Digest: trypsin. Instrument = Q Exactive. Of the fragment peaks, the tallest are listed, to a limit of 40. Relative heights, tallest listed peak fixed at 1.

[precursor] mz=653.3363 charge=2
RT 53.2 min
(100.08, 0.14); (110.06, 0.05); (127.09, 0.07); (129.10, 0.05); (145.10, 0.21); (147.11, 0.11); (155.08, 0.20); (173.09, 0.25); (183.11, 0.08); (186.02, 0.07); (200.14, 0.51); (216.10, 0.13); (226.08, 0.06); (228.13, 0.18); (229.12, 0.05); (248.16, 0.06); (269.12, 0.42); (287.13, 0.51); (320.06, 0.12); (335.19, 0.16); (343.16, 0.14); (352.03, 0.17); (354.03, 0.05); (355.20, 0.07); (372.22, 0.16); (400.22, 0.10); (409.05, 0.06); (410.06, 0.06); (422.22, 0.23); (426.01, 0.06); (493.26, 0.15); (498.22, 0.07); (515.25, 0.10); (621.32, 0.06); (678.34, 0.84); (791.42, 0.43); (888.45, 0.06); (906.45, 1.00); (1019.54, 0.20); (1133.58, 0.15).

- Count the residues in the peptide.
  It has 13 residues.

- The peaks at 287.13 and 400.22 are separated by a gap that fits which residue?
  Observed difference: 113.09. Matching residue: leucine or isoleucine (L/I). Residue mass: 113.08.

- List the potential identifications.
  ATNIDIGQASSTK 99%

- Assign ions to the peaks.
  147.11 -> y1 +K; 248.16 -> y2 +T; 335.19 -> y3 +S; 422.22 -> y4 +S; 493.26 -> y5 +A; 621.32 -> y6 +Q; 678.34 -> y7 +G; 791.42 -> y8 +I; 906.45 -> y9 +D; 1019.54 -> y10 +I; 1133.58 -> y11 +N; 173.09 -> b2 +AT; 287.13 -> b3 +N; 400.22 -> b4 +I; 515.25 -> b5 +D; 129.10 -> y1-18; 888.45 -> y9-18; 155.08 -> b2-18; 269.12 -> b3-18; 498.22 -> b5-17; 145.10 -> a2; 372.22 -> a4; 200.14 -> NI-28 internal; 216.10 -> TN internal; 228.13 -> NI internal; 229.12 -> ID internal; 343.16 -> NID internal

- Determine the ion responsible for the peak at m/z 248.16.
  The ion observed at m/z 248.16 is y2. It represents the last 2 residues (TK), charge 1+.

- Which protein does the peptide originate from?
  Uncharacterized protein (LtaPh_2101100, A0A640KF63, Leishmania tarentolae), residues 112 to 124.

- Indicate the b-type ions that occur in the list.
  b2, b3, b4 and b5.

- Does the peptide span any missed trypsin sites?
  No missed sites.